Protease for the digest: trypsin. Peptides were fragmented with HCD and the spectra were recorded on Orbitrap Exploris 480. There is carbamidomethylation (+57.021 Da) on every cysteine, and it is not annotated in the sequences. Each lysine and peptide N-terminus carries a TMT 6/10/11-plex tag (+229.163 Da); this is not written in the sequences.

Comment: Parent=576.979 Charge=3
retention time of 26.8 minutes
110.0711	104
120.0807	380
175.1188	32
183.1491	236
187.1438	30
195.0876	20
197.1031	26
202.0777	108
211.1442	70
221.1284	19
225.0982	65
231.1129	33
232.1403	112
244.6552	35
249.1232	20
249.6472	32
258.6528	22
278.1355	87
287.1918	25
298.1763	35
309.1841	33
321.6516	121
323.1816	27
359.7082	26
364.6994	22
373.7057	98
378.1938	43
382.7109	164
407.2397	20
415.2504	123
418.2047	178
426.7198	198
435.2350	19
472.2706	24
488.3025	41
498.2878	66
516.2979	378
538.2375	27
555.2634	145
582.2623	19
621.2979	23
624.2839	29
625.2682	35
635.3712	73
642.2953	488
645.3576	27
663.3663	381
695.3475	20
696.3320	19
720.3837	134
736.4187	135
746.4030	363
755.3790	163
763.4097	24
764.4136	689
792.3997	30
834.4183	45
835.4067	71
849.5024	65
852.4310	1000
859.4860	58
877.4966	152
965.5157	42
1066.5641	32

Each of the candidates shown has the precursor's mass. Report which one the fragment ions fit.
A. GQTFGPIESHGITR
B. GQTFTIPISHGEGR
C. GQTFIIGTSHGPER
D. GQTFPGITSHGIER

B = GQTFTIPISHGEGR.

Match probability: 99%
Fragment ions: 110.0711 is immonium H; 120.0807 is immonium F; 175.1188 is y1; 183.1491 is IP-CO internal; 195.0876 is HG internal; 197.1031 is SH-CO internal; 211.1442 is IP internal; 221.1284 is TF-CO internal; 225.0982 is SH internal; 231.1129 is TF-H2O internal; 232.1403 is y2; 249.1232 is TF internal; 278.1355 is y5++; 287.1918 is b1; 298.1763 is PIS internal; 321.6516 is y6++; 378.1938 is y7++; 415.2504 is b2; 418.2047 is y4; 426.7198 is y8++; 435.2350 is PISH internal; 488.3025 is a3; 498.2878 is b3-H2O; 516.2979 is b3; 538.2375 is y5-NH3; 555.2634 is y5; 621.2979 is PISHGE internal; 624.2839 is y6-H2O; 625.2682 is y6-NH3; 635.3712 is a4; 642.2953 is y6; 645.3576 is b4-H2O; 663.3663 is b4; 736.4187 is a5; 746.4030 is b5-H2O; 755.3790 is y7; 764.4136 is b5; 834.4183 is y8-H2O; 835.4067 is y8-NH3; 849.5024 is a6; 852.4310 is y8; 859.4860 is b6-H2O; 877.4966 is b6; 965.5157 is y9; 1066.5641 is y10